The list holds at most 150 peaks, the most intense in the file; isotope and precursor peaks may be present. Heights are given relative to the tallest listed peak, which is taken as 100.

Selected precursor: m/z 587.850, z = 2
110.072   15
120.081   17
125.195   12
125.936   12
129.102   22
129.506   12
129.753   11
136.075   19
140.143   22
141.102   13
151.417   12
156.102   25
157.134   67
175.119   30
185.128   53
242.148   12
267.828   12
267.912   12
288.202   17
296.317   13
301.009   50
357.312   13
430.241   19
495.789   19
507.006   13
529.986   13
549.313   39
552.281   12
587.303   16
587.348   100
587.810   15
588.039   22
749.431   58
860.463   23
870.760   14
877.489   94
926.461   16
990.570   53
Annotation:
175.119: y1
288.202: y2
549.313: y4
749.431: y5
877.489: y6
990.570: y7
495.789: y7++
185.128: b2
860.463: y6-NH3
157.134: a2
242.148: internal LQ
120.081: immonium F
Call: ALLQK(lac)NFLR - very likely
Modified residues: lactylation on K5; Explained intensity: 48%; Bond coverage: 6 of 8; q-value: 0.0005; Measured neutral mass: 1173.685 Da; Order not fixed by the main ion series: A1-L2, N6-F7

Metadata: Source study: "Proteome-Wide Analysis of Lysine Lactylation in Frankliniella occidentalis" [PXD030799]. Species of origin: Frankliniella sp. BIOUG14947-G11. The sample: material: whole insect; extract: anti-lactyllysine immunoaffinity enrichment. Peptides were produced with trypsin as the protease. Spectra from Q Exactive HF, fragmentation method HCD.